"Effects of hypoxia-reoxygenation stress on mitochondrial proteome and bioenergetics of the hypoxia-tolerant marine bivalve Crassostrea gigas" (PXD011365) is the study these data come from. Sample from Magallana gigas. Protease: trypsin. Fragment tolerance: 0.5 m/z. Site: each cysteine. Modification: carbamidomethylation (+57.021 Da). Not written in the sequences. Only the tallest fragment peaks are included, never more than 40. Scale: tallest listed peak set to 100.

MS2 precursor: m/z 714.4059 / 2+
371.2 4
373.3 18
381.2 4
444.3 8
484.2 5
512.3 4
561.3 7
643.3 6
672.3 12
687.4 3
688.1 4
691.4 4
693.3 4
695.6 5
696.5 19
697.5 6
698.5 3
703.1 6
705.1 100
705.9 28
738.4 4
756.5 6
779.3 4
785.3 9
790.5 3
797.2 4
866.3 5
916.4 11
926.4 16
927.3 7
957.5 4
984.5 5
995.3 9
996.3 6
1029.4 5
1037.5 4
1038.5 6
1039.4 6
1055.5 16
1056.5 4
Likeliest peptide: LATLLMLNNAPTR
Conf.: secure
Modified residues: none
Molecular formula: C62H110N18O18S
Matched intensity: 60%
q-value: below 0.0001
Marked peaks:
371.2 4 a4
373.3 18 y3
381.2 4 b4-H2O
444.3 8 y4
484.2 5 a5
512.3 4 b5
561.3 7 unknown
643.3 6 b6
672.3 12 y6
687.4 3 unknown
688.1 4 unknown
691.4 4 unknown
693.3 4 unknown
695.6 5 unknown
696.5 19 unknown
697.5 6 unknown
698.5 3 unknown
703.1 6 unknown
705.1 100 prec-H2O++
705.9 28 unknown
738.4 4 b7-H2O
756.5 6 b7
779.3 4 unknown
785.3 9 y7
790.5 3 unknown
797.2 4 unknown
866.3 5 unknown
916.4 11 y8
926.4 16 unknown
927.3 7 unknown
957.5 4 unknown
984.5 5 b9
995.3 9 unknown
996.3 6 unknown
1029.4 5 y9
1037.5 4 b10-H2O
1038.5 6 b10-NH3
1039.4 6 unknown
1055.5 16 b10
1056.5 4 b10 13C